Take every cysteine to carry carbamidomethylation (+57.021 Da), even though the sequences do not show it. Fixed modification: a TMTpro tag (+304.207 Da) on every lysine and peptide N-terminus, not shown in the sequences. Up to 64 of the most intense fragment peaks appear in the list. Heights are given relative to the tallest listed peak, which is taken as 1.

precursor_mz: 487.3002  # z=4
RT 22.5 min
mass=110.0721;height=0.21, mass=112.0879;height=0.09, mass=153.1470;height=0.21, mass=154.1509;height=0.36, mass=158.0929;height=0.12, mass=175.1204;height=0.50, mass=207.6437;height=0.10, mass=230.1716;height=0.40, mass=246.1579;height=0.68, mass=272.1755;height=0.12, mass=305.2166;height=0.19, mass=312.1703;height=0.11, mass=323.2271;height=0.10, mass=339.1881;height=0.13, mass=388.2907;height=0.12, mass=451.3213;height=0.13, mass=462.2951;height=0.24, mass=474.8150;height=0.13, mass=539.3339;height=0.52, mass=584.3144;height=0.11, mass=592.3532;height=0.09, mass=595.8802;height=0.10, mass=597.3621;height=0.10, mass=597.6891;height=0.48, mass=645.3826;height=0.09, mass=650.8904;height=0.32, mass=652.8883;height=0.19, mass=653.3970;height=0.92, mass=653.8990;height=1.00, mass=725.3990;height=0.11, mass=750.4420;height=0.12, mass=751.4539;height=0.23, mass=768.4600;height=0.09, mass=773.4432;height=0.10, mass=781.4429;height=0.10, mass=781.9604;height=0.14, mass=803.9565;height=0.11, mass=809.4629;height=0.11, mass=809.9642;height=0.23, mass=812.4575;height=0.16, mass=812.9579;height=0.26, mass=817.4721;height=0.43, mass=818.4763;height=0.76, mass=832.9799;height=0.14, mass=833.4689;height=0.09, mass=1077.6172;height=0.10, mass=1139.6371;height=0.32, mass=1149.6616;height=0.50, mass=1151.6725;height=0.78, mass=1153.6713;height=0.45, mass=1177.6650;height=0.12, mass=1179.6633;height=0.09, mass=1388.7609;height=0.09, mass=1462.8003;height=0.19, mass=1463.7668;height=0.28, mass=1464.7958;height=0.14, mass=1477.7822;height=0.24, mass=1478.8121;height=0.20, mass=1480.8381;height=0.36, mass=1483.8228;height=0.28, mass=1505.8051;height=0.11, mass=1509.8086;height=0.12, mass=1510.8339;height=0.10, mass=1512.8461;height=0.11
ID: KMGDKVEAR (probable)
Chemical formula: C66[13C]21H151N17[15N]6O23S
Error: +6.0 ppm
Matched intensity: 10%
Cleavages seen: 2 of 8
Observed mass: 1945.172 Da
Residues the ladder does not order: K1-E7
Marked peaks:
Imm-R-17: 112.0879
y(1)-17: 158.0929
y(1): 175.1204
y(2): 246.1579
whole tag: 305.2166

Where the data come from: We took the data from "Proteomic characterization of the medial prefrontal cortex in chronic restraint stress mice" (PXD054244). Species of origin: Mus musculus. Recorded for this sample: material: medial prefrontal cortex. The enzyme used for digestion was trypsin. The data come from Orbitrap Fusion Lumos.